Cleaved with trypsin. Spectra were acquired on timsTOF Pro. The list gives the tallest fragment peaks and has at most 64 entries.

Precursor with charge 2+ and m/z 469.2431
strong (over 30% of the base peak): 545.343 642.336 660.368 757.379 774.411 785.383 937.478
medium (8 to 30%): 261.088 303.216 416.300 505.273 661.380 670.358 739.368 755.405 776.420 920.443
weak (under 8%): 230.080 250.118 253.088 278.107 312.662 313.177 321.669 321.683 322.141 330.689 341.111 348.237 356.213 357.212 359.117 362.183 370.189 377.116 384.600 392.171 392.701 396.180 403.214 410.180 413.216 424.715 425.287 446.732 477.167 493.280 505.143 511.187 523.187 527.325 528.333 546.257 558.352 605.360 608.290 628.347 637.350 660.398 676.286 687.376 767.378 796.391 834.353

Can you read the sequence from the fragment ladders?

The precursor m/z of 469.2431 at charge 2+ translates to a neutral mass of 936.472 Da.

The y series is read from the C-terminus and starts from water plus a proton (19.018):
y2 303.216: +284.198 = a gap (could be K + R, in either order)
y3 416.300: +113.084 = L/I
y4 545.343: +129.043 = E
y5 660.368: +115.025 = D
y6 774.411: +114.043 = N
MH+ exceeds the last y ion by 163.07, corresponding to Y

From these steps alone: YNDEL[gap 284.198]. L = Leu or Ile.

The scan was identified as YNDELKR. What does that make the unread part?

Gap 284.198 -> KR (284.196)
Whole peptide: calculated 936.466 Da, measured 936.472.

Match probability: 0.99
Peak annotations:
| m/z | ion |
|---|---|
| 230.080 | int ND |
| 250.118 | a2 |
| 261.088 | b2-NH3 |
| 303.216 | y2 |
| 321.683 | y5-H2O^2+ |
| 330.689 | y5^2+ |
| 416.300 | y3 |
| 545.343 | y4 |
| 660.368 | y5 |
| 774.411 | y6 |
| 937.478 | prec |